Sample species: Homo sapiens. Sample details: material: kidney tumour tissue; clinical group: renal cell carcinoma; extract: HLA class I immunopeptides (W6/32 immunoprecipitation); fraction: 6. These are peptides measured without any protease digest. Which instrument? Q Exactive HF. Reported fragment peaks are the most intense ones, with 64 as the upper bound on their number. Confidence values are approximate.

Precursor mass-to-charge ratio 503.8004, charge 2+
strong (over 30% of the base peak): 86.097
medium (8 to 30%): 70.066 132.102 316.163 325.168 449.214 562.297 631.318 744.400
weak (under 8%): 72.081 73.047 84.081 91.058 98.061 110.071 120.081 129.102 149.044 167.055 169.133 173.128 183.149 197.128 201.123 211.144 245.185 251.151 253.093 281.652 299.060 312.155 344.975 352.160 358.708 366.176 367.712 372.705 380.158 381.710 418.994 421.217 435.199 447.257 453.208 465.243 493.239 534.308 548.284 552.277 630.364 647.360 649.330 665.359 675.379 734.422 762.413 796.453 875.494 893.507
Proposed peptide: LPDHVSIIL (possible, 55%) / PVDHISLIL (unlikely, 30%)
What each peak is for the first candidate:
- Imm-P, 70.07
- Imm-V, 72.08
- Imm-L/I, 86.10
- Imm-H, 110.07
- y1, 132.10
- int SI-CO, 173.13
- a2, 183.15
- int SI, 201.12
- b2, 211.14
- y2, 245.19
- int DH, 253.09
- b5++, 281.65
- b6-H2O++, 316.16
- b6++, 325.17
- int DHV, 352.16
- b7-H2O++, 372.71
- b7++, 381.71
- y8++, 447.26
- int PDHV, 449.21
- b5, 562.30
- b6-H2O, 631.32
- b6, 649.33
- a7, 734.42
- b7-H2O, 744.40
- b7, 762.41
- y7, 796.45
- b8, 875.49
- y8, 893.51